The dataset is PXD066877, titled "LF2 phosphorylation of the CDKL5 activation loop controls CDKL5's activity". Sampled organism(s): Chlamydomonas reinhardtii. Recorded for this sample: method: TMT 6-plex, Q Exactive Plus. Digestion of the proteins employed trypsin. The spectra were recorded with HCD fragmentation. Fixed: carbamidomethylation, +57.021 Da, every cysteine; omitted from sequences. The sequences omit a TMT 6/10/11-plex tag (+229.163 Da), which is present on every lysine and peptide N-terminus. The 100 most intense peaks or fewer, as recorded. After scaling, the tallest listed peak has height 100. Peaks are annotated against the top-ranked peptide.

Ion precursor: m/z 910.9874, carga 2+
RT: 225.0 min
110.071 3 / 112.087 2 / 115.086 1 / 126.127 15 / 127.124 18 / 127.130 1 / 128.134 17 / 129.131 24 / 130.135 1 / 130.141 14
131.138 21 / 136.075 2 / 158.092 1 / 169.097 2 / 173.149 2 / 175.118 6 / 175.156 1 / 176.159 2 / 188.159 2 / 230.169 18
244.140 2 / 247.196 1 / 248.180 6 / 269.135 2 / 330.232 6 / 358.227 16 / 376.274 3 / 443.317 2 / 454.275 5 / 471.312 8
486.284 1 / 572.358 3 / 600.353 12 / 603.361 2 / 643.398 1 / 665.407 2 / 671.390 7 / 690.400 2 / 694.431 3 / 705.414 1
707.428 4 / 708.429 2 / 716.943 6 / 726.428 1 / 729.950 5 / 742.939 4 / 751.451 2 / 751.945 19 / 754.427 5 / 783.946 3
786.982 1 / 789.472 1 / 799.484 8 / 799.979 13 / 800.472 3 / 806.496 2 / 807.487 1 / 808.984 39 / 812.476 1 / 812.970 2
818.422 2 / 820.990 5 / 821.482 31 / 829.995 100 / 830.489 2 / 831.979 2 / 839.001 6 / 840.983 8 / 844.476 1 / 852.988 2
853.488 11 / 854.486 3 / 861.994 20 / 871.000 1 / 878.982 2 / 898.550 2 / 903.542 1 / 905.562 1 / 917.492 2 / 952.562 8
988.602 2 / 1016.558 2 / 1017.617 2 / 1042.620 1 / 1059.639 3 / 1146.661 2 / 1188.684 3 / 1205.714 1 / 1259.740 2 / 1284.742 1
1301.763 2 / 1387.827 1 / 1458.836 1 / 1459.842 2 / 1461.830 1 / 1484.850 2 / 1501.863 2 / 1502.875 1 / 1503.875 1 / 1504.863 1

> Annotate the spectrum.
m/z 175.118: y1 +R
m/z 358.227: b1 +Q
m/z 471.312: b2 +L
m/z 600.353: b3 +E
m/z 671.390: b4 +A
m/z 818.422: b5 +M[+15.9949]
m/z 917.492: b6 +V
m/z 1016.558: b7 +V
m/z 158.092: y1-NH3
m/z 244.140: y2-H3PO4
m/z 454.275: y4-H3PO4
m/z 707.428: y6-H3PO4
m/z 806.496: y7-H3PO4
m/z 905.562: y8-H3PO4
m/z 754.427: b5-CH4SO
m/z 952.562: b7-CH4SO
m/z 1205.714: b9-CH4SO
m/z 1461.830: b11-H2O
m/z 330.232: a1
m/z 443.317: a2
m/z 572.358: a3
m/z 643.398: a4
m/z 861.994: parent-H3PO4++
m/z 878.982: parent-CH4SO++
m/z 112.087: Imm-R-NH3
m/z 230.169: intact tag
m/z 126.127: reporter
m/z 127.124: reporter
m/z 127.130: reporter
m/z 128.134: reporter
m/z 129.131: reporter
m/z 130.135: reporter
m/z 130.141: reporter
m/z 131.138: reporter
m/z 708.429: y6-H3PO4 isotope

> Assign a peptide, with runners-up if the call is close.
QLEAM[+15.9949]VVPRPIS[+79.9663]R (almost certain)

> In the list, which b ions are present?
b1, b2, b3, b4, b5, b6 and b7.

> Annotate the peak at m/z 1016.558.
The ion b7 gives the peak at m/z 1016.558; it corresponds to the first 7 residues (QLEAMVV), charge 1+.

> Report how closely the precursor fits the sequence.
Error +1.1 ppm vs. calculated m/z 910.9864.

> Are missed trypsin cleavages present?
No missed sites.